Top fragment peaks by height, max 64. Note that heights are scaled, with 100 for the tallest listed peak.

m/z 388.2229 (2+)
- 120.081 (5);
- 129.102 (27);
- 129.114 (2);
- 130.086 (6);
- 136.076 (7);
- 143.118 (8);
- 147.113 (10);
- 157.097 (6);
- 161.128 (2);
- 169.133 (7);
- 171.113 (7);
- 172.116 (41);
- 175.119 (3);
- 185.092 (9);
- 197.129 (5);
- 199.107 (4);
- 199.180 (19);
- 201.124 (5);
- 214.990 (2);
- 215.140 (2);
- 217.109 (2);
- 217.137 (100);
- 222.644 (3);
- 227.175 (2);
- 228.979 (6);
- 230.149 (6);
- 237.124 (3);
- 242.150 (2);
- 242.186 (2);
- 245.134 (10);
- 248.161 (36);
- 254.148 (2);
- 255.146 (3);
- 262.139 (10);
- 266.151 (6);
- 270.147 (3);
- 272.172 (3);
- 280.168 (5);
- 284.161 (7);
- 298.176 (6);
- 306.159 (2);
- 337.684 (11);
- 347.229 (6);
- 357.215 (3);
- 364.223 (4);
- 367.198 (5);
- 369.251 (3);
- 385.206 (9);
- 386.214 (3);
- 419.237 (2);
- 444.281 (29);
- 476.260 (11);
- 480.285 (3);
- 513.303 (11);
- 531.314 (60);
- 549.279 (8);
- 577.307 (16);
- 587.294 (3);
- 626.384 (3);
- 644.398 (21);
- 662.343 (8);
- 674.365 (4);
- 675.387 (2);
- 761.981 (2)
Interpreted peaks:
147.113,y1+ +K
248.161,y2+ +T
347.229,y3+ +V
444.281,y4+ +P
222.644,y4++
531.314,y5+ +S
644.398,y6+ +I
245.134,b2+ +MI
129.102,y1-H2O+
130.086,y1-NH3+
230.149,y2-H2O+
513.303,y5-H2O+
626.384,y6-H2O+
217.137,a2+
157.097,internal SP-CO
169.133,internal PV-CO
185.092,internal SP
197.129,internal PV
201.124,internal IS
266.151,internal SPV-H2O
280.168,internal ISP-H2O
284.161,internal SPV
298.176,internal ISP
385.206,internal SPVT
Matches:
* MISPVTK [0.99]
Monoisotopic mass: 774.4310 Da
Cleavages seen: 6 of 6
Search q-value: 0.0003
Neutral mass: 774.431 Da

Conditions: Recorded for this sample: organism: Metallosphaera javensis; material: whole cells; treatment: none (host monoculture). The proteins were cleaved with trypsin. Spectra from Orbitrap Exploris 480, fragmentation method HCD.